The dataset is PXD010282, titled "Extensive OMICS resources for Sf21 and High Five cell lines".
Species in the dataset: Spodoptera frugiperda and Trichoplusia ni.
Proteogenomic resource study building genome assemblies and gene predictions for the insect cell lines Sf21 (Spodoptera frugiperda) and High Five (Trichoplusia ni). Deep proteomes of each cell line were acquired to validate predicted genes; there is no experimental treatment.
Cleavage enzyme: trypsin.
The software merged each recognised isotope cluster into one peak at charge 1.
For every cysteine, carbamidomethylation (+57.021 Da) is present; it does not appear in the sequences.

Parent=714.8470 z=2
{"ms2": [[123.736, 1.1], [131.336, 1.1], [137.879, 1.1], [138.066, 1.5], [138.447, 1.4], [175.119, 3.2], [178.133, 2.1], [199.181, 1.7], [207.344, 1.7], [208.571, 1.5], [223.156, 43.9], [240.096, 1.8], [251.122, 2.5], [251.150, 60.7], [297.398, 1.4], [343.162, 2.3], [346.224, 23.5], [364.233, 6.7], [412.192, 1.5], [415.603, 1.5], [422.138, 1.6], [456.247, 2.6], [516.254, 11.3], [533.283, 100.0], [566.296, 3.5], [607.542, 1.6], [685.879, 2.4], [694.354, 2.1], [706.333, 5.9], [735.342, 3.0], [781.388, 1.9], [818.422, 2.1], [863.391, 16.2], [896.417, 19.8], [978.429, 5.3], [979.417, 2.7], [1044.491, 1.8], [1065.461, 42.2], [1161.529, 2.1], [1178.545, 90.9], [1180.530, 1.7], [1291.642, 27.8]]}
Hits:
1. HLLSDQSDPFNR (almost certain)
PTMs: none
Chemical formula: C61H93N19O21
Calculated mass: 1427.6793 Da
Precursor mass error: +0.1 ppm
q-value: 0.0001
Precursor neutral mass: 1427.679 Da
Ion assignments: 175.119 (y1) | 223.156 (a2) | 251.150 (b2) | 346.224 (b3-H2O) | 364.233 (b3) | 516.254 (y4-NH3) | 533.283 (y4) | 566.296 (b5) | 694.354 (b6) | 706.333 (precursor-NH3 2+) | 735.342 (y6) | 781.388 (b7) | 863.391 (y7) | 896.417 (b8) | 978.429 (y8) | 1065.461 (y9) | 1161.529 (y10-NH3) | 1178.545 (y10) | 1291.642 (y11)